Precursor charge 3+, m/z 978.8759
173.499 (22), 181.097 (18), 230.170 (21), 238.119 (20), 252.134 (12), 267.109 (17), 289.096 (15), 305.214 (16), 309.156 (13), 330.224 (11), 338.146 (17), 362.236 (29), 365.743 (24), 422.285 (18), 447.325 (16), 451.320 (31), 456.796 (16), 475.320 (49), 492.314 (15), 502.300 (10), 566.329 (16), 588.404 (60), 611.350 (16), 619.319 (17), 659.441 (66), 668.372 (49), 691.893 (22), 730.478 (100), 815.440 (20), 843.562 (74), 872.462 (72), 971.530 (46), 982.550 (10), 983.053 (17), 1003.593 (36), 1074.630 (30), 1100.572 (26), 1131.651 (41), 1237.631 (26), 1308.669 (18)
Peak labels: 451.320 -> y1+, 611.350 -> y2+, 668.372 -> y3+, 815.440 -> y4+, 872.462 -> y5+, 971.530 -> y6+, 1100.572 -> y7+, 1237.631 -> y8+, 619.319 -> y8++, 1308.669 -> y9+, 362.236 -> b1+, 475.320 -> b2+, 588.404 -> b3+, 659.441 -> b4+, 730.478 -> b5+, 843.562 -> b6+, 1003.593 -> b7+, 1074.630 -> b8+, 1131.651 -> b9+, 982.550 -> b17++, 447.325 -> a2+, 267.109 -> internal-HE, 289.096 -> internal-C(cam)AG, 338.146 -> internal-AHE, 305.214 -> tag ion, 983.053 -> b17++ isotope
Ranking:
1. (tmtpro)-GLIAAIC(cam)AGPTALLAHEVGFGC(cam)K(tmtpro) (confidence 0.99)
PTMs: a TMTpro tag on the N-terminus, carbamidomethylation on C7, carbamidomethylation on C22 and a TMTpro tag on K23 | Calculated mass: 2933.6116 Da | Precursor mass error: -2.0 ppm | Explained intensity: 79% | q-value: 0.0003 | Protein match: Parkinson disease protein 7 homolog (Park7, O88767) | Residues: 100-122 | Taxon: Rattus norvegicus | Neutral mass: 2933.606 Da

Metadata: Organism: Rattus norvegicus. Sample conditions: material: whole brain. The enzyme used for digestion was trypsin. Instrument and fragmentation method: Orbitrap Fusion, HCD.